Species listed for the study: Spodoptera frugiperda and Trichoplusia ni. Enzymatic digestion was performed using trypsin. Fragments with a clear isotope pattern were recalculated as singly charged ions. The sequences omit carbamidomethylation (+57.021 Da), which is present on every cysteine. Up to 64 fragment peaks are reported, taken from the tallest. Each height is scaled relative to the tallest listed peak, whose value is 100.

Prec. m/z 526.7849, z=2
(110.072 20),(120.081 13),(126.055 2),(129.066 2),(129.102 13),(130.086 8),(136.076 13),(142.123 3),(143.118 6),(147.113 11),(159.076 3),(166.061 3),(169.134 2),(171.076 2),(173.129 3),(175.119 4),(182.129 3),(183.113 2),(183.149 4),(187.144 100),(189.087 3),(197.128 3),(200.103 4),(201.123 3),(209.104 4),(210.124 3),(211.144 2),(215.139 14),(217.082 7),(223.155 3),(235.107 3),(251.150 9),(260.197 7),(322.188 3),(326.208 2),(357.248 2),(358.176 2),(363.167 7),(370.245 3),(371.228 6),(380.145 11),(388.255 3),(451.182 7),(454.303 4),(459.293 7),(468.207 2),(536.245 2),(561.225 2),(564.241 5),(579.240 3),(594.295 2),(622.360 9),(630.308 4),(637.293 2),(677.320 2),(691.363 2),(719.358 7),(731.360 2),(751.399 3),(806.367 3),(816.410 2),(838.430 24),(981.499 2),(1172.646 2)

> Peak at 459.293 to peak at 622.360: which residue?
A gap of 163.067 fits tyrosine (Y), residue mass 163.063.

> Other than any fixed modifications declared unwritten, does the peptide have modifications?
None.

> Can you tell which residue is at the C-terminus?
Lysine, K.

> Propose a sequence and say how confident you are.
TLSEYAQLK (confidence 99%)

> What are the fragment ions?
- y1, 147.113
- y2, 260.197
- y3, 388.255
- y4, 459.293
- y5, 622.360
- y6, 751.399
- y7, 838.430
- b2, 215.139
- y1-H2O, 129.102
- y1-NH3, 130.086
- y3-H2O, 370.245
- y3-NH3, 371.228
- b2-H2O, 197.128
- a2, 187.144
- internal LS-CO, 173.129
- internal LS-H2O, 183.113
- internal SE-CO, 189.087
- internal AQ, 200.103
- internal LS, 201.123
- internal SE, 217.082
- internal YA, 235.107
- internal YAQ, 363.167
- internal SEY, 380.145
- internal SEYA, 451.182
- imm. Y, 136.076

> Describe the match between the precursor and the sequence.
By calculation the m/z is 526.7848, which means an error of +0.3 ppm.

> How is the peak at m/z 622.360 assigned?
The ion y5 gives the peak at m/z 622.360; it corresponds to the last 5 residues (YAQLK), charge 1+.

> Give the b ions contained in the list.
b2.

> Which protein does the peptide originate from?
Fas-associated death domain protein (LOC118281773, A0A9R0ESE9, Spodoptera frugiperda), residues 2 to 10; number of other genes with the same peptide: 1.